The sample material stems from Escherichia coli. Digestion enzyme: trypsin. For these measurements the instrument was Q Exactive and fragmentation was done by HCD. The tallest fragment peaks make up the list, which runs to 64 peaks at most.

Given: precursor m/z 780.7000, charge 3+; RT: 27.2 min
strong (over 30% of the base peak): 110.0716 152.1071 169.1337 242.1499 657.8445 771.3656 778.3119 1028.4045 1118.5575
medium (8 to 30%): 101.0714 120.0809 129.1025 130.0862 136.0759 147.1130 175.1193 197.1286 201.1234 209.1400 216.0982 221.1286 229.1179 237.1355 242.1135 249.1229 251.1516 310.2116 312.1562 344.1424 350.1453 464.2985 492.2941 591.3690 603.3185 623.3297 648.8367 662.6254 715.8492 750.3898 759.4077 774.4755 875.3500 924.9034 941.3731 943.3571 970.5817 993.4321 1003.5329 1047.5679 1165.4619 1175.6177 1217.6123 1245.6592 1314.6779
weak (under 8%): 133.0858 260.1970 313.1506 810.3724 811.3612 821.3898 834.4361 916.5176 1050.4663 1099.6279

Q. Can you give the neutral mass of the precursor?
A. Taking the proton mass 1.00728 off the m/z and then multiplying by 3 gives 2339.078 Da.

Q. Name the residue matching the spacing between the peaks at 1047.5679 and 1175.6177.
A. The gap is 128.0498, which matches glutamine (Q), residue mass 128.0586.

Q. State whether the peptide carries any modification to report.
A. Yes. What should be reported: crotonylation on K8, carbamidomethylation on C15 and carbamidomethylation on C16.

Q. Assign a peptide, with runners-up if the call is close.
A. GALLHVEK[+68.0262]MQHSYPC[+57.0215]C[+57.0215]WR
ID confidence: almost certain, 99%
Close rivals: none in contention

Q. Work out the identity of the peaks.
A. a2 at 101.0714, Imm-H at 110.0716, Imm-Y at 136.0759, y1 at 175.1193, b3 at 242.1499, a5 at 464.2985, b5 at 492.2941, b6 at 591.3690, y5 at 778.3119, b8 at 916.5176, y13^2 at 924.9034, y6 at 941.3731, y14^2 at 993.4321, y7 at 1028.4045, b9 at 1047.5679, y8 at 1165.4619, b10 at 1175.6177

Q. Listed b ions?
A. b3, b5, b6, b8, b9 and b10.